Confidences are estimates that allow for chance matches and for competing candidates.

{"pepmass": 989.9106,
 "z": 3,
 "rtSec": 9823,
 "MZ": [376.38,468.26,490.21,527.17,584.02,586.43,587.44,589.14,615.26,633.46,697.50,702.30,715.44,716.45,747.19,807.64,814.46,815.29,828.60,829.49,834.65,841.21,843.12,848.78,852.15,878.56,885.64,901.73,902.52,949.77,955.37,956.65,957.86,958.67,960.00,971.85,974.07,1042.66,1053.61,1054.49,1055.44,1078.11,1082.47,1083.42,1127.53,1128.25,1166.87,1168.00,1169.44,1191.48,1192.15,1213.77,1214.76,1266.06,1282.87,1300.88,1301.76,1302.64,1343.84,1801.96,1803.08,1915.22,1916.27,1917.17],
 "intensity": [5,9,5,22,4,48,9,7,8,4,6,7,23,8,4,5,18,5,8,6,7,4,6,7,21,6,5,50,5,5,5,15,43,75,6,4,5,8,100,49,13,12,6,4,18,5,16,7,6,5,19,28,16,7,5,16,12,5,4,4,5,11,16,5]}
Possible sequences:
1) (+229.16)-LVGTDLQSGLSPSFAVLPAAVEPLK(+229.16), probability 0.99
Mods: a TMT 6/10/11-plex tag on the N-terminus and a TMT 6/10/11-plex tag on K25; Calculated monoisotopic mass: 2966.7098 Da; Share of listed intensity explained: 68%; Taxon: Paratrimastix pyriformis; Stretches of unproven order: L1-L6, Q7-L10, P12-A15, P18-A19, V21-E22, P23-L24
Peak annotations: 1053.61 = y8, 901.73 = b16(2+), 1054.49 = y8+i, 586.43 = y3, 957.86 = b17(2+), 1213.77 = b10, 715.44 = y4 or b5, 852.15 = b15(2+), 1192.15 = b22(2+), 814.46 = y5, 1127.53 = y20(2+) or b21(2+), 1214.76 = b10+i, 1300.88 = b11, 1166.87 = y9, 1916.27 = b17+i, 956.65 = y7 or b7, 1301.76 = b11+i, 1915.22 = b17, 587.44 = y3+i, 828.60 = b6, 834.65 = y14(2+), 1168.00 = y9+i, 843.12 = b15-H2O(2+), 1803.08 = b16+i, 807.64 = b14-H2O(2+), 1282.87 = b11-H2O, 815.29 = y5+i, 376.38 = y1, 885.64 = y6, 584.02 = y9(2+), 633.46 = y10(2+), 1801.96 = b16

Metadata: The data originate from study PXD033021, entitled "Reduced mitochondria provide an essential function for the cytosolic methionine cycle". The sample was sourced from Paratrimastix pyriformis. Enzymatic digestion was performed using trypsin. MS2 spectra: CID, acquired on Orbitrap Fusion. Expect fragment mass errors of up to 0.5 m/z.